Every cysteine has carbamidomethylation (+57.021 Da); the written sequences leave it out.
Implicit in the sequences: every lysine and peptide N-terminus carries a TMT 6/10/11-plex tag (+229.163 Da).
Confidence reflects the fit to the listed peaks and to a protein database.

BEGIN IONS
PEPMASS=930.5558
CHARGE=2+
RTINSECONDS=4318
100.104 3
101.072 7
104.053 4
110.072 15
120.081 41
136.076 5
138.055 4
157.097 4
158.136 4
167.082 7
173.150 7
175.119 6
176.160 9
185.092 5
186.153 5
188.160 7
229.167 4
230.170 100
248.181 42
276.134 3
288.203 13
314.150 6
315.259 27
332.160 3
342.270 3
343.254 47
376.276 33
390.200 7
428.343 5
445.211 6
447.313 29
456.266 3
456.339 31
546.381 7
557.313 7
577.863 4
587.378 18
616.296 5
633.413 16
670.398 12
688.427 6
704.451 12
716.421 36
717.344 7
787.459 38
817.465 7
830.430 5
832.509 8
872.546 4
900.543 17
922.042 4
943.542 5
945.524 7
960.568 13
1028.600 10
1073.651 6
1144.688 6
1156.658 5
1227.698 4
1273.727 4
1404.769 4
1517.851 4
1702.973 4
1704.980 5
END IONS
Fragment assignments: 101.07 Imm-Q; 104.05 Imm-M; 230.17 intact tag; 315.26 a1; 343.25 b1; 376.28 y1; 428.34 a2; 445.21 internal-IMEA; 447.31 y2; 456.34 b2; 546.38 y3; 587.38 b3; 633.41 y4; 688.43 a4; 704.45 y5; 716.42 b4; 787.46 b5; 832.51 y6; 872.55 a6; 900.54 b6; 922.04 parent-NH3++; 943.54 y7-NH3; 960.57 y7; 1028.60 b7; 1073.65 y8; 1144.69 y9; 1156.66 b8; 1227.70 b9; 1273.73 y10; 1404.77 y11; 1517.85 y12
ID: IIMEAIQQASVAK
Confidence: 99%
Modified residues: only the fixed ones
Bonds covered: 12 of 12
Source protein: Polyribonucleotide nucleotidyltransferase 1, mitochondrial (Pnpt1, Q8K1R3)
Residues: 570-582
Species: Mus musculus

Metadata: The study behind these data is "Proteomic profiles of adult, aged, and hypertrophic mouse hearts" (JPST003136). The sample under study is from Mus musculus. Sample conditions: strain: C57BL/6J; material: heart left ventricle. Digestion: trypsin. MS instrument: Q Exactive | fragmentation: HCD.